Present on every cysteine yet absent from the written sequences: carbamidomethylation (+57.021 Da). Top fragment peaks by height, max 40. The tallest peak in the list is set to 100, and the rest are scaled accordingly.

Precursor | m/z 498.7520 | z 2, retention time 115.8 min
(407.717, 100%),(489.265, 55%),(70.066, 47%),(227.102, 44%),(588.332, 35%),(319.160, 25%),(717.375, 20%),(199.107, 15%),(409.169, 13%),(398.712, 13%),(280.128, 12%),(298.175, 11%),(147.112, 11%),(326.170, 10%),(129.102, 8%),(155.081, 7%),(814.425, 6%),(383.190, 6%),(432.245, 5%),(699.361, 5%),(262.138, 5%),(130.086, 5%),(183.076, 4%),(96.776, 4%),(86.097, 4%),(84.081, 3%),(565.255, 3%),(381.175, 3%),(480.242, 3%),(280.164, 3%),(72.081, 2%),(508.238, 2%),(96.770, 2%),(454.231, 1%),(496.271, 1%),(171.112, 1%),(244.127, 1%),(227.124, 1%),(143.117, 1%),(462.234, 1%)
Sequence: (-17.03)-QAPEVGIGDK (99%)
Mods: cyclisation to pyroglutamate on the N-terminus | Elemental formula: C43H69N11O16 | Error: -2.9 ppm | Intensity explained: 95% | Cleavages seen: 8 of 9 | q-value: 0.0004 | Neutral mass: 995.489 Da | Order not shown by the fragments: Q1-A2
Interpreted peaks: 70.066: P immonium | 72.081: V immonium | 84.081: K-NH3 immonium | 86.097: L/I immonium | 129.102: y1-H2O | 130.086: y1-NH3 | 143.117: internal GI-CO | 147.112: y1 | 155.081: a2 | 171.112: internal GI | 183.076: b2 | 199.107: internal PE-CO | 227.102: internal PE | 244.127: y2-H2O | 262.138: y2 | 280.128: b3 | 319.160: y3 | 326.170: internal PEV | 381.175: a4 | 383.190: internal PEVG | 398.712: y8-H2O++ | 407.717: y8++ | 409.169: b4 | 432.245: y4 | 480.242: a5 | 489.265: y5 | 496.271: internal PEVGI | 508.238: b5 | 565.255: b6 | 588.332: y6 | 699.361: y7-H2O | 717.375: y7 | 814.425: y8

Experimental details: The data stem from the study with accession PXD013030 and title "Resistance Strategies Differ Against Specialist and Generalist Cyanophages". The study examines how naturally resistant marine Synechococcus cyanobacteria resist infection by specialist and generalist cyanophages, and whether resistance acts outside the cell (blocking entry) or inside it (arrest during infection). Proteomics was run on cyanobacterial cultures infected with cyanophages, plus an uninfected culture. Experimental condition: organism: Synechococcus; treatment: cyanophage infection. Protease used: trypsin. Instrument = Q Exactive; fragmentation = HCD.